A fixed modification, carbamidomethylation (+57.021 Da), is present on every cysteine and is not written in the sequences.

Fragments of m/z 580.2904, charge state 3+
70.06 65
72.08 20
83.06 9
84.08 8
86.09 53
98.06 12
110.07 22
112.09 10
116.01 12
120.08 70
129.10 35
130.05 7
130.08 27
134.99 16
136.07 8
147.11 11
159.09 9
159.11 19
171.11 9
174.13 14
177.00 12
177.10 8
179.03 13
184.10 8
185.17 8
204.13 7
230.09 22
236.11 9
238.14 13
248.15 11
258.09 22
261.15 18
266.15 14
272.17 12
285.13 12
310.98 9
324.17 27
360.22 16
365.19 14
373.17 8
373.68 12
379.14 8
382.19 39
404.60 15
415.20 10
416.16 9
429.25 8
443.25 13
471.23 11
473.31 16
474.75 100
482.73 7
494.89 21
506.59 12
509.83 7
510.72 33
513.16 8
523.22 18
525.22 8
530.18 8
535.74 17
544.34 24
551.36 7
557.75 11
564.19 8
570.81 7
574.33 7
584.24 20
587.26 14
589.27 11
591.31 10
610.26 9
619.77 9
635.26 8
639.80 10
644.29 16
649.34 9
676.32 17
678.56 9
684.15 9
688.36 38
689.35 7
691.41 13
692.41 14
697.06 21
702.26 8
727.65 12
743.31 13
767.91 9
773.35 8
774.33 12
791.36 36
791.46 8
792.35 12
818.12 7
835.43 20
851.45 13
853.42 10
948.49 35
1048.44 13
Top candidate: VKDEDGFPCFALVNK, probability 99%
Formula: C78H119N19O24S; Calculated monoisotopic mass: 1737.8396 Da; Bond coverage: 10 of 14; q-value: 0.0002; Neutral mass: 1737.849 Da; Order taken from the database: V1-D5
Peak identities: 70.06 -> P immonium, 72.08 -> V immonium, 86.09 -> L/I immonium, 120.08 -> F immonium, 129.10 -> y1-H2O, 147.11 -> y1, 261.15 -> y2, 285.13 -> b5-H2O^2, 360.22 -> y3, 379.14 -> CFA internal, 473.31 -> y4, 474.75 -> y8^2, 544.34 -> y5, 587.26 -> b5, 589.27 -> PCFAL internal, 644.29 -> b6, 691.41 -> y6, 773.35 -> b7-H2O, 774.33 -> b7-NH3, 791.36 -> b7, 851.45 -> y7, 948.49 -> y8, 1048.44 -> b9

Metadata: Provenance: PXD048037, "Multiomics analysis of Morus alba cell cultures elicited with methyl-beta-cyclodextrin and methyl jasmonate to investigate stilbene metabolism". organism=Morus alba. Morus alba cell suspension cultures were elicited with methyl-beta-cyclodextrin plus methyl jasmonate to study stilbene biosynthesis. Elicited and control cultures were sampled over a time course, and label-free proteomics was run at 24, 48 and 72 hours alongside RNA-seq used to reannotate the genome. Peptides were produced with trypsin as the protease. Recorded with CID fragmentation (instrument: 6550 iFunnel Q-TOF LC/MS).